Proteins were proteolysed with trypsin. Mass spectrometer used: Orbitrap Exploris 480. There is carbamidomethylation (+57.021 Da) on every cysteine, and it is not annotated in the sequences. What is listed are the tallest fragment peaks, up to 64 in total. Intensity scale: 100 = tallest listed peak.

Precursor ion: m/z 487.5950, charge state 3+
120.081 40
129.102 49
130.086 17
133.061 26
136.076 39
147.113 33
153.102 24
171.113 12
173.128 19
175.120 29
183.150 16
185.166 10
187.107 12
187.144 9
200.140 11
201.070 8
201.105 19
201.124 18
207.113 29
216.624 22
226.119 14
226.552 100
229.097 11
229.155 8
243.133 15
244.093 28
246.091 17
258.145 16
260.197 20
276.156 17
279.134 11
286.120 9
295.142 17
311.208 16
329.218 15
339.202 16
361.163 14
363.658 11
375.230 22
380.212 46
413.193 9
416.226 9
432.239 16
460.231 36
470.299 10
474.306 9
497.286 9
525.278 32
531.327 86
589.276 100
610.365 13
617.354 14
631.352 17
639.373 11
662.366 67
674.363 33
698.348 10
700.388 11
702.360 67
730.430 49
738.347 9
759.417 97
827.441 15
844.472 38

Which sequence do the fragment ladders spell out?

Precursor neutral mass is 1459.763 Da (m/z 487.5950, charge state 3+).

Here is the y series, read from the C-terminus and starting from water plus a proton (19.018):
y1 175.120: +156.102 = R
y3 375.230: +200.110 = perhaps L/I + S, or T + V (order unknown)
y4 474.306: +99.076 = V
y5 531.327: +57.021 = G
y6 662.366: +131.039 = M
y7 759.417: +97.051 = P
The last y ion falls 701.35 short of MH+, which corresponds to unidentified residues

Here is the b series, read from the N-terminus and starting from a proton (1.007):
b(n) 361.163: +360.156 = unidentified residues
b(n) 460.231: +99.068 = V
b(n) 589.276: +129.045 = E
b(n) 702.360: +113.084 = L/I

Putting the steps together: [360.156]VELPMGV[200.110]R. This is not a full sequence. Any L could be I.

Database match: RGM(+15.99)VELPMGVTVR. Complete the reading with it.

360.156 = RGM(+15.99) (calculated 360.158)
200.110 = TV (calculated 200.116)
Whole peptide: calculated 1459.764 Da, measured 1459.763.

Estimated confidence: confident
Labelled peaks:
ion	m/z
y1	175.120
int(GVT)	258.145
int(PMG)	286.120
b5++	295.142
b3	361.163
y3	375.230
y7++	380.212
a4	432.239
b4	460.231
y4	474.306
b5-CH4SO	525.278
y5	531.327
b5	589.276
y6	662.366
a6	674.363
b6	702.360
y7	759.417